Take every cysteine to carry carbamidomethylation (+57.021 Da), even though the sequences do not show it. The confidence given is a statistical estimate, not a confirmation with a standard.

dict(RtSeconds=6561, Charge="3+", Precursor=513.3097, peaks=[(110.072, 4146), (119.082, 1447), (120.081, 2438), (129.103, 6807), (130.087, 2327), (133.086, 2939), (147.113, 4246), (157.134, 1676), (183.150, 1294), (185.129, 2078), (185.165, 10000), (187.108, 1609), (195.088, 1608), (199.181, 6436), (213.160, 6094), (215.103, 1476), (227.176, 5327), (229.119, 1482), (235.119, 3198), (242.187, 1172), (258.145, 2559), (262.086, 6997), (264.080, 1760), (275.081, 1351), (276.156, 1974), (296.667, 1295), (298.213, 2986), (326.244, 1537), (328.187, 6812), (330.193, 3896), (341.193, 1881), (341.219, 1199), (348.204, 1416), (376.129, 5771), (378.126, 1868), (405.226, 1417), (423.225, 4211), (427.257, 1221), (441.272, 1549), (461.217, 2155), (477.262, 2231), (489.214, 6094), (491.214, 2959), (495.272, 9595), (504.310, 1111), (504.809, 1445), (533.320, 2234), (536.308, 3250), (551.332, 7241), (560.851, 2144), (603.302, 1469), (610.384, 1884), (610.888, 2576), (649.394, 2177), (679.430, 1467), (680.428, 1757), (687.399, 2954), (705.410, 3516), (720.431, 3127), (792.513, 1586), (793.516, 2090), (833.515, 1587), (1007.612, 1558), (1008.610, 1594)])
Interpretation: HPLFPLLALIFEK (0.80); or HPLFPLLALLFEK (0.20)
I/L variants: identical fragment masses.
Observed mass: 1536.907 Da
Peak assignments for the first candidate: b4 = 495.272, y1-H2O = 129.103, y1 = 147.113, y3 = 423.225, imm. H = 110.072, b3-H2O = 330.193, b6 = 705.410, y4 = 536.308, b2 = 235.119, y6 = 720.431, int. LLA = 298.213, b6-H2O = 687.399, y2-H2O = 258.145, imm. F = 120.081, y1-NH3 = 130.087, b4-H2O = 477.262, y5 = 649.394, y2 = 276.156, y7 = 833.515, b3 = 348.204, b5(2+) = 296.667
Further peaks fit a co-eluting peptide: TCNLILIVLDVLKPLGHK, charge 4, m/z 512.31; its peaks: b2 = 262.086, y3 = 341.193, b3 = 376.129, b4 = 489.214, y5 = 551.332, y6 = 679.430, y7 = 792.513

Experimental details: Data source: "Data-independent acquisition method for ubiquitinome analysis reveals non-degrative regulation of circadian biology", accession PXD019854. This one is from Homo sapiens. The study develops a data-independent acquisition workflow for antibody-enriched diGly (ubiquitin remnant) peptides and applies it to TNF signaling and the circadian ubiquitinome in human cell lines. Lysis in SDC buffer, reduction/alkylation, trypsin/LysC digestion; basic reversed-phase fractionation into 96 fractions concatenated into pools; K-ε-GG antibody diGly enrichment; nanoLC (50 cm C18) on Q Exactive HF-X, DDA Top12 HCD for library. Conditions of this sample: strain: U2OS; material: cells; treatment: MG132 (proteasome inhibitor); dose: 10 µM; time: 4 h; medium: DMEM with 10% fetal bovine serum; extract: diGly (K-ε-GG) antibody enrichment; fraction: pool P1. Protease for the digest: trypsin. How were the ions fragmented? By HCD.